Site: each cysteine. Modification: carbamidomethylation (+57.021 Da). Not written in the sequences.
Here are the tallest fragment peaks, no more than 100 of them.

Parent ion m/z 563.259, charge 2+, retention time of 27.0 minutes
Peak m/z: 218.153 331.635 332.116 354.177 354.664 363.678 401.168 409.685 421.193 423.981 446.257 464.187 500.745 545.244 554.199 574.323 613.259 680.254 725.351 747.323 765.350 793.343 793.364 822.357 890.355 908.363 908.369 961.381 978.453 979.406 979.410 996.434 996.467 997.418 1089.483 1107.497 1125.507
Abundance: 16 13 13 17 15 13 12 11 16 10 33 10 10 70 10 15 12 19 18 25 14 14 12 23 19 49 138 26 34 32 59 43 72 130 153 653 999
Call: none found
Observed mass: 1124.503 Da

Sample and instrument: The sample was obtained from Caulobacter vibrioides NA1000. Conditions of this sample: strain: NA1000; medium: PYE. Enzyme: trypsin. Mass spectrometer: timsTOF Pro.